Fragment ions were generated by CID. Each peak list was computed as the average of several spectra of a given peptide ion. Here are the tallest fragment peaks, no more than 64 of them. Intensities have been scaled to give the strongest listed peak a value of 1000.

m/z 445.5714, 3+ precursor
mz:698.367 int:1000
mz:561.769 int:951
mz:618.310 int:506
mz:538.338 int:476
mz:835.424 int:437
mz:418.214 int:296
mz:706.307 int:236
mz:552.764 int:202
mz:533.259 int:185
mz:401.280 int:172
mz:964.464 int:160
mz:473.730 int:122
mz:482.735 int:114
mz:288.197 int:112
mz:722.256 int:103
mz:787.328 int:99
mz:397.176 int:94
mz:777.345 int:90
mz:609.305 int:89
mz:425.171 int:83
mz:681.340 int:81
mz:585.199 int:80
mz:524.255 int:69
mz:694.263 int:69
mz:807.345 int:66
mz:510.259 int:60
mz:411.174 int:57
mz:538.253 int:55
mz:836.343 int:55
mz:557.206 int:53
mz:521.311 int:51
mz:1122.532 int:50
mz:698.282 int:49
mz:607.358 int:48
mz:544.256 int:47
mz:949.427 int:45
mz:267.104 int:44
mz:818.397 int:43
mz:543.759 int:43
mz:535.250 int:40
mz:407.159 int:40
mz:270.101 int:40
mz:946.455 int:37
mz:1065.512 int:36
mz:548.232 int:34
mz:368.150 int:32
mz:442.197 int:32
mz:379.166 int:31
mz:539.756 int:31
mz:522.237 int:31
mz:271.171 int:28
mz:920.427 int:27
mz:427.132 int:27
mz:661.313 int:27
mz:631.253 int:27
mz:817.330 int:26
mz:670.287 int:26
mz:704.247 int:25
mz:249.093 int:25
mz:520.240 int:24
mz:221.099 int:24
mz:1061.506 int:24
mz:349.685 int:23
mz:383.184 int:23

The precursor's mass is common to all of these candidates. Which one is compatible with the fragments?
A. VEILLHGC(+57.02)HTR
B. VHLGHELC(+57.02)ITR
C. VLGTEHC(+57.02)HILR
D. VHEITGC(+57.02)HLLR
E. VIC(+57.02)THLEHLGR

Option C, VLGTEHC(+57.02)HILR.

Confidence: very strong
Annotation:
  288.197 y2 +LR
  401.280 y3 +I
  538.338 y4 +H
  698.367 y5 +C(+57.02)
  349.685 y5(2+)
  835.424 y6 +H
  418.214 y6(2+)
  964.464 y7 +E
  482.735 y7(2+)
  1065.512 y8 +T
  533.259 y8(2+)
  1122.532 y9 +G
  561.769 y9(2+)
  618.310 y10(2+) +L
  271.171 y2-17
  521.311 y4-17
  681.340 y5-17
  818.397 y6-17
  946.455 y7-18
  473.730 y7-18(2+)
  552.764 y9-18(2+)
  609.305 y10-18(2+)
  249.093 int EH-18
  267.104 int EH
  368.150 int TEH
  411.174 int C(+57.02)HI
  425.171 int GTEH
  427.132 int EHC(+57.02)
  524.255 int C(+57.02)HIL
  548.232 int HC(+57.02)HI